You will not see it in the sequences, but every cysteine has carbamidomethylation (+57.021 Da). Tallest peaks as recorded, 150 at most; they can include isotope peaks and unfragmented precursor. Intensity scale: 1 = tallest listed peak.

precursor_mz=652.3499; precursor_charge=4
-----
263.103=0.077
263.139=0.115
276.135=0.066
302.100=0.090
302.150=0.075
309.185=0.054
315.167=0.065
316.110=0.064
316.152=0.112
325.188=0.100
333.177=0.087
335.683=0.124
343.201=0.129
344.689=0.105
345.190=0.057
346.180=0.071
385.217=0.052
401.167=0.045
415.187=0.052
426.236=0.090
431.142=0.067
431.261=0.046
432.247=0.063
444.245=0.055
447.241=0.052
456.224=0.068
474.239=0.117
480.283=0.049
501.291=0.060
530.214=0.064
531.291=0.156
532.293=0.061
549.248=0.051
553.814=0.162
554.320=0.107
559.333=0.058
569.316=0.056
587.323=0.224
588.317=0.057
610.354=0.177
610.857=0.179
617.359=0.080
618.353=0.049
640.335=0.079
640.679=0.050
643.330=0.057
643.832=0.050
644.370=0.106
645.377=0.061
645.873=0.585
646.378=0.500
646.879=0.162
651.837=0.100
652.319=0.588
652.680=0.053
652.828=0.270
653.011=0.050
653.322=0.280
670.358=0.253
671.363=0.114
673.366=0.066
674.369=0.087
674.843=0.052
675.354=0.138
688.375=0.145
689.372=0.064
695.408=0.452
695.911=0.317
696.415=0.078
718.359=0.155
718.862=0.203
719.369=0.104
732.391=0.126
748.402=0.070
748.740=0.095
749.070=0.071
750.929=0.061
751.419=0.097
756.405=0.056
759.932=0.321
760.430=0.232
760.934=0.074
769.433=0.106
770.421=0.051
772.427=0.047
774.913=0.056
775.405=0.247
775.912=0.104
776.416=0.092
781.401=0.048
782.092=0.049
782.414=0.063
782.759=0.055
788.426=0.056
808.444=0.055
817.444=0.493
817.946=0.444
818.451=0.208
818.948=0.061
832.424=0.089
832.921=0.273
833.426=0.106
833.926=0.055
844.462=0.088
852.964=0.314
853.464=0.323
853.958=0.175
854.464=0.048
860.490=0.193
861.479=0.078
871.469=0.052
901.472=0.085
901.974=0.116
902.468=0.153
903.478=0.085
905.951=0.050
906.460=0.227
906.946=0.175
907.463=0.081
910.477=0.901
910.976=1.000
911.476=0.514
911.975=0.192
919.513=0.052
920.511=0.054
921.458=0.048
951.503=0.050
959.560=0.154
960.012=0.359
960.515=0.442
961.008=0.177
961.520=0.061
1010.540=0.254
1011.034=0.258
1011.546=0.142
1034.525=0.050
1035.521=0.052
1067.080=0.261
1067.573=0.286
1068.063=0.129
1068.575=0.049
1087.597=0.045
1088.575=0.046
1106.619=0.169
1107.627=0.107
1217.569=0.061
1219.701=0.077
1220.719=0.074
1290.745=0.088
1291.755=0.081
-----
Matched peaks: 302.10 is internal DAD, 309.19 is y6++, 315.17 is y3-H2O, 316.15 is y3-NH3, 325.19 is internal LTQ-H2O, 333.18 is y3, 343.20 is internal LTQ, 346.18 is b3, 401.17 is internal VDAD, 431.14 is internal DADE, 432.25 is y4, 444.25 is internal TQLT, 456.22 is b4-H2O, 474.24 is b4, 480.28 is y9++, 553.81 is y10++, 554.32 is y10++ M+1, 559.33 is a5, 569.32 is b5-H2O, 587.32 is b5, 610.35 is y11++, 610.86 is y11++ M+1, 617.36 is y6, 640.34 is y18+++, 645.87 is y12++, 646.38 is y12++ M+1, 646.88 is y12++ M+2, 670.36 is b6-H2O, 671.36 is b6-H2O M+1, 688.38 is b6, 689.37 is b6 M+1, 695.41 is y13++, 695.91 is y13++ M+1, 696.42 is y13++ M+2, 732.39 is y7, 750.93 is y14-H2O++, 751.42 is y14-NH3++, 759.93 is y14++, 760.43 is y14++ M+1, 760.93 is y14++ M+2, 769.43 is b7-H2O, 770.42 is b7-NH3, 808.44 is y15-H2O++, 817.44 is y15++, 817.95 is y15++ M+1, 818.45 is y15++ M+2, 818.95 is y15++ M+3, 844.46 is y16-NH3++, 852.96 is y16++, 853.46 is y16++ M+1, 853.96 is y16++ M+2, 854.46 is y16++ M+3, 860.49 is y8, 901.47 is y17-H2O++, 901.97 is y17-NH3++, 902.47 is b8, 903.48 is b8 M+1, 910.48 is y17++, 910.98 is y17++ M+1, 911.48 is y17++ M+2, 911.98 is y17++ M+3, 951.50 is y18-NH3++, 959.56 is y9, 960.01 is y18++, 960.52 is y18++ M+1, 1010.54 is y19++, 1011.03 is y19++ M+1, 1067.08 is y20++, 1067.57 is y20++ M+1, 1106.62 is y10, 1107.63 is y10 M+1, 1217.57 is b11, 1219.70 is y11, 1290.75 is y12, 1291.76 is y12 M+1
Suggested sequence: MLTQLTVDADEVALFVKDGKVEGK 0.99
Modifications: none | Chemical formula: C115H192N28O38S | Precursor mass error: +1.2 ppm | Share of listed intensity explained: 66% | Bonds covered: 18 of 23 | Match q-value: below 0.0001 | Protein: Antifreeze protein (MXAN_5582, Q1D0V2) | Organism: Myxococcus xanthus

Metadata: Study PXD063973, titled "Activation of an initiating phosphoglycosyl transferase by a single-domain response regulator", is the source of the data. Sample organism: Myxococcus xanthus DK 1622. The sample: strain: DK1622 background; material: cells. Enzyme: trypsin. How were the spectra acquired? On Orbitrap Exploris 480, using HCD.